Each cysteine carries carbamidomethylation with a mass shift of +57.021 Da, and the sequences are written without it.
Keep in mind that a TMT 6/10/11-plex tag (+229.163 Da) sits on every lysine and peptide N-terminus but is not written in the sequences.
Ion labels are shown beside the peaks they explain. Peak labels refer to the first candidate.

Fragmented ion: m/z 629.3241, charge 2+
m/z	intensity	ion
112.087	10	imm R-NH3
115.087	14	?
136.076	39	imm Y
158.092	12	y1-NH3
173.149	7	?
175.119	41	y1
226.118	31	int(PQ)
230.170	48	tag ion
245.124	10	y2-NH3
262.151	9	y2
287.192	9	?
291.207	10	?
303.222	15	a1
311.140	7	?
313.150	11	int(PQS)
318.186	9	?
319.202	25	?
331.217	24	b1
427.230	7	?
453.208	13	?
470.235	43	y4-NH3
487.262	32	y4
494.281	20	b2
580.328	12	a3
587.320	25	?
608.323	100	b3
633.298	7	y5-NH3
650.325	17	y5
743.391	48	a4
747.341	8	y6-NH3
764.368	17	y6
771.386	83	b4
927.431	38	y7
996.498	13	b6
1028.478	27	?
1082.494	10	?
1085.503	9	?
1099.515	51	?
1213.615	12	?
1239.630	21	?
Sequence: TYNYPQSR - confident, 99%
Modified residues: only the fixed ones
Monoisotopic mass: 1256.6352 Da
Error: -1.3 ppm
Matched intensity: 73%
Backbone bonds with an ion: 6 of 7
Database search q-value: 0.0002
Species: Staphylococcus aureus
Residues whose order the peaks leave open: P5-Q6

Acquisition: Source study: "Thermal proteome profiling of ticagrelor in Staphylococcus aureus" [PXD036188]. The sample was taken from Staphylococcus aureus. Protease: trypsin. The mass spectrometer was Q Exactive.